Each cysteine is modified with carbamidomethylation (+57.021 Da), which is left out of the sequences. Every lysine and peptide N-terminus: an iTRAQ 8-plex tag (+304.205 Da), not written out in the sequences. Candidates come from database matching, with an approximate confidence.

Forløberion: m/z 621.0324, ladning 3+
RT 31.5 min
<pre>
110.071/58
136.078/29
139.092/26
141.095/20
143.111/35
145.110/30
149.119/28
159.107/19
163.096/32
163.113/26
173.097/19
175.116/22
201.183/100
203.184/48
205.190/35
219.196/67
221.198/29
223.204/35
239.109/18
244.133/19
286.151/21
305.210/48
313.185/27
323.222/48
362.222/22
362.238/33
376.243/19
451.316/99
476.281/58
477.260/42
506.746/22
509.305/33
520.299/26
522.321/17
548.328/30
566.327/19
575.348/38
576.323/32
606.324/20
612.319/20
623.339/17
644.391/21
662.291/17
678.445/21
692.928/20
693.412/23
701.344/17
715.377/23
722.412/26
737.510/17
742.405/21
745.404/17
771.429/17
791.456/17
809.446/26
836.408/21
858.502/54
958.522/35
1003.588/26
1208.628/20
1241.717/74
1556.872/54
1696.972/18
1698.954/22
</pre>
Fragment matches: 136.078 -> Imm-Y, 305.210 -> whole tag, 362.238 -> b1, 451.316 -> y1, 477.260 -> b2, 548.328 -> a3, 576.323 -> b3, 692.928 -> y9++, 858.502 -> y4, 1003.588 -> b7
What it could be:
1. GDVLTGRPFYK, 90%
Chemical formula: C72[13C]14H137N21[15N]2O22 | Calculated mass: 1860.0719 Da | Error: +1.9 ppm | Matched intensity: 21% | From protein: Fibrillin 2 (FBN2, A0ABI7Z0U3)

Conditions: The sample comes from Felis catus. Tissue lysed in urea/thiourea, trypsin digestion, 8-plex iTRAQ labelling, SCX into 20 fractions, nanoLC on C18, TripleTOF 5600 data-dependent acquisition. Sample details: time: 7 days post-infection. The digestion used trypsin. Instrument used: TripleTOF 5600.